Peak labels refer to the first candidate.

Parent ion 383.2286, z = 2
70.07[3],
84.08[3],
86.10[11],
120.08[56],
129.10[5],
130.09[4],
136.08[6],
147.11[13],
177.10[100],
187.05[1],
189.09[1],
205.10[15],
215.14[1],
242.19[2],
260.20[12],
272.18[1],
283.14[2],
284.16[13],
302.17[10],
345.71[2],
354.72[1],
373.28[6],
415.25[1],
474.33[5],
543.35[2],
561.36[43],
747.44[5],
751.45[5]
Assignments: 177.10 (a2); 120.08 (Imm-F); 561.36 (y5); 205.10 (b2); 284.16 (int(STL-H2O)); 147.11 (y1); 260.20 (y2); 86.10 (Imm-L/I); 302.17 (int(STL)); 373.28 (y3); 129.10 (y1-H2O); 474.33 (y4); 130.09 (y1-NH3); 84.08 (Imm-K-NH3); 242.19 (y2-H2O); 345.71 (y6-H2O²⁺); 543.35 (y5-H2O); 272.18 (y5-H2O²⁺); 354.72 (y6²⁺); 415.25 (int(STLL)); 189.09 (int(ST)); 215.14 (int(TL))
Sequences that fit:
#1 GFSTLLK - secure, 99%
Molecular formula: C36H60N8O10
Mass error: -0.8 ppm
Share of listed intensity explained: 93%
Bond coverage: 6 of 6
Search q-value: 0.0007
Protein: MATH domain-containing protein (At3g20370, A0A384KW99)
Position in protein: 247-253
Taxon: Arabidopsis thaliana
Neutral mass: 764.443 Da

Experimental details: The origin of the sample is Arabidopsis thaliana. Conditions of this sample: strain: Col-0; material: root; treatment: biotin 150 µM, 1 h; extract: streptavidin pull-down of biotinylated proteins. Digest: trypsin. The instrument was Q Exactive HF. Multiply charged fragments may be listed at their singly charged m/z, since the data were charge-deconvoluted.